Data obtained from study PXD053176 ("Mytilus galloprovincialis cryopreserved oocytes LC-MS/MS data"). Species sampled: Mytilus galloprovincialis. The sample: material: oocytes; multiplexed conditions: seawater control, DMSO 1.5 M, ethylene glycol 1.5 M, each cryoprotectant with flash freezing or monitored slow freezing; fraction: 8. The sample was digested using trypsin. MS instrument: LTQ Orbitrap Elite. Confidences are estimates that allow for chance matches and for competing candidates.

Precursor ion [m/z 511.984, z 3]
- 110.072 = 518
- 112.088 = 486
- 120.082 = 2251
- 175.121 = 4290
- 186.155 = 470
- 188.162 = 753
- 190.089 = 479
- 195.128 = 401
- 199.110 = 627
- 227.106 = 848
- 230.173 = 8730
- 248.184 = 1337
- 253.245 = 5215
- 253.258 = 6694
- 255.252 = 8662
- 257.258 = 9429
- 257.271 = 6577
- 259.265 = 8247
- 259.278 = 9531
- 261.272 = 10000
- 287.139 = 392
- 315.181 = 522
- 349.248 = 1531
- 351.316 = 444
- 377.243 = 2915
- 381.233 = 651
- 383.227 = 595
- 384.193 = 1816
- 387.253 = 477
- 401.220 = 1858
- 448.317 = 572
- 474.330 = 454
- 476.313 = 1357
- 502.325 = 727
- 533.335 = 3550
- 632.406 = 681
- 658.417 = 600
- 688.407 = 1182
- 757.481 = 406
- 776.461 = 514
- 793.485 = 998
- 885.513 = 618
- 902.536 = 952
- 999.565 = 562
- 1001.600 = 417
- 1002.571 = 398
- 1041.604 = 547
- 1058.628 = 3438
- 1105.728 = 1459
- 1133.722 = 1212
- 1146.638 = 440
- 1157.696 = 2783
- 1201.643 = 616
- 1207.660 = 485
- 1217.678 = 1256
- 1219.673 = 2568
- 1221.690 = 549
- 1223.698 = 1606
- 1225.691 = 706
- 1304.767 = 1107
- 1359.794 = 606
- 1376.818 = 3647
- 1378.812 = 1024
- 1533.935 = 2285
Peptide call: (tmt)-FVGVGSK(tmt)PER, 0.90
Modified residues: a TMT 6/10/11-plex tag on the N-terminus and a TMT 6/10/11-plex tag on K7
Monoisotopic mass: 1532.9081 Da
Intensity explained: 33%
Backbone bonds with an ion: 7 of 9
Protein match: Vitellogenin (MGAL_10B083961, A0A8B6F3S5)
Protein's organism: Mytilus galloprovincialis
Ion assignments: immonium R-NH3 112.088 | immonium F 120.082 | y1 175.121 | cleaved tag 230.173 | y2-NH3 287.139 | a1 349.248 | b1 377.243 | y3-NH3 384.193 | y3 401.220 | a2 448.317 | b2 476.313 | int(GSK(tmt)) 502.325 | b3 533.335 | b4 632.406 | b6 776.461 | y6-NH3 885.513 | y6 902.536 | y7 1001.600 | y8-NH3 1041.604 | y8 1058.628 | a7 1105.728 | b7 1133.722 | y9 1157.696 | precursor 1533.935